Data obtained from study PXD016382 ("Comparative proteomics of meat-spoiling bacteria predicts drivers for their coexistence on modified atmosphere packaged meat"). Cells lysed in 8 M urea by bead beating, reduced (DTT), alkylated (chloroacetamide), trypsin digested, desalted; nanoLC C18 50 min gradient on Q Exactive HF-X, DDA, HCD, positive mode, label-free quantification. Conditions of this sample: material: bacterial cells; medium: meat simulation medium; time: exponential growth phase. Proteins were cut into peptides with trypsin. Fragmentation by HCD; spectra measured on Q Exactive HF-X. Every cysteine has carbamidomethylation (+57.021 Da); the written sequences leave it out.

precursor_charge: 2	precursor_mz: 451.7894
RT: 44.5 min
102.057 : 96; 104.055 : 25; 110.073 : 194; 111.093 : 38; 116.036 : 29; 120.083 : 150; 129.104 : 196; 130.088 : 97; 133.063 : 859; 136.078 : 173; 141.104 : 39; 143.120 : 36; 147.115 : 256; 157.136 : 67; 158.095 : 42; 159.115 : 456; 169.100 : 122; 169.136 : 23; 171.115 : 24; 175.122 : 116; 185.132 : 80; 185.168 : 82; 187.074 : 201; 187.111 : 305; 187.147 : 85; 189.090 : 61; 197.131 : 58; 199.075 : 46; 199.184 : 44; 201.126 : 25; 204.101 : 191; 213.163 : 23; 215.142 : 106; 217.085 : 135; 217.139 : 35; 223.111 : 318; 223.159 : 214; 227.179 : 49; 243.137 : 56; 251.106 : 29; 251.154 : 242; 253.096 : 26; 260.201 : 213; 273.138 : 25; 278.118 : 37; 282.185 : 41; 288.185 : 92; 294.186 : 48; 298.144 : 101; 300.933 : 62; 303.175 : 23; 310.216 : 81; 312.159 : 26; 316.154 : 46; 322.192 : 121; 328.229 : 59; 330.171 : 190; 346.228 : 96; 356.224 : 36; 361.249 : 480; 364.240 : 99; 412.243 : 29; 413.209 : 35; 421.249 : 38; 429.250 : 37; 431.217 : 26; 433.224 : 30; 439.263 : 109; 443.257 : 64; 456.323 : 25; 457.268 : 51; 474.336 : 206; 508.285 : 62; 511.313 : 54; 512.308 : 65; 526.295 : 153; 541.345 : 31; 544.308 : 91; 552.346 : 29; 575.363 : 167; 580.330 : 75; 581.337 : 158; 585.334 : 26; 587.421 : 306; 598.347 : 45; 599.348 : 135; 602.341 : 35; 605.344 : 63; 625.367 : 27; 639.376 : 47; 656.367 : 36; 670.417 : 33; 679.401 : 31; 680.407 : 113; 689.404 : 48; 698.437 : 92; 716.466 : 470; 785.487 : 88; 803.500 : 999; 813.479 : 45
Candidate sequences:
1. VSELITLK 0.99
Molecular formula: C41H75N9O13
Monoisotopic mass: 901.5484 Da
Mass error: +17.5 ppm
Bond coverage: 7 of 7
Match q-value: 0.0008
Order taken from the database: none
Identified fragments: y(1) at 147.115, y(2) at 260.201, y(3) at 361.249, y(4) at 474.336, y(5) at 587.421, y(6) at 716.466, y(7) at 803.500, b(2) at 187.111, b(3) at 316.154, y(1)-H2O at 129.104, y(1)-NH3 at 130.088, y(4)-H2O at 456.323, y(7)-H2O at 785.487, b(2)-H2O at 169.100, b(3)-H2O at 298.144, b(6)-H2O at 625.367, a(2) at 159.115, int LIT-H2O at 310.216, int SEL-H2O at 312.159, int LIT at 328.229, int SEL at 330.171, int ELI at 356.224, int SELI at 443.257, Imm-E at 102.057